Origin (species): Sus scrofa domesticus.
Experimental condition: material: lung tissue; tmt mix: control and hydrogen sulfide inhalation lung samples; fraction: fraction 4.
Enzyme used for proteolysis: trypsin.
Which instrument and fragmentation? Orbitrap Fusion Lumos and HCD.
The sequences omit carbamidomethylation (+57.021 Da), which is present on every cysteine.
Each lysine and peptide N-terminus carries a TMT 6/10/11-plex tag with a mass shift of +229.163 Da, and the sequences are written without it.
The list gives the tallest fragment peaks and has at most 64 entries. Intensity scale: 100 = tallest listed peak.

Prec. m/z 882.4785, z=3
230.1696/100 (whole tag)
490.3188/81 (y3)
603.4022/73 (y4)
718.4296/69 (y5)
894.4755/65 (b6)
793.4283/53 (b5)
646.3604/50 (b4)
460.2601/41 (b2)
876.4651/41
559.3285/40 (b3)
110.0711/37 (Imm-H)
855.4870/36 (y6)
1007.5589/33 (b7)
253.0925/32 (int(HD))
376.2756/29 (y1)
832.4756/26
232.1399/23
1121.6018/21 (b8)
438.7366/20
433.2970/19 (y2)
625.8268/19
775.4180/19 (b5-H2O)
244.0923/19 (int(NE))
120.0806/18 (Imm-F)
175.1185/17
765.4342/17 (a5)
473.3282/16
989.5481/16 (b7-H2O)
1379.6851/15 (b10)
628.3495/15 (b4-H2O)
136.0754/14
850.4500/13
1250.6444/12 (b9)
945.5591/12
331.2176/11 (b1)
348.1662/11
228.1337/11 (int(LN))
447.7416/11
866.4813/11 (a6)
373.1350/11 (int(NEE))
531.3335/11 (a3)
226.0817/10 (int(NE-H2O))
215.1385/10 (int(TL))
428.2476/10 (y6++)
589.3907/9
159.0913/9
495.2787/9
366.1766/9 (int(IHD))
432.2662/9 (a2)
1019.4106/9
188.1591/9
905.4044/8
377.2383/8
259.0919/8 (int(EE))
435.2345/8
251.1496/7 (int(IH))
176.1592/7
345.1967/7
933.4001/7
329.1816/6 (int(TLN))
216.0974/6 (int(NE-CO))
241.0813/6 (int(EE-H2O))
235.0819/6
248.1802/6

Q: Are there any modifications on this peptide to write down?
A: No.

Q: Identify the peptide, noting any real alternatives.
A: TEVSFTLNEELANIHDIGGK (0.99)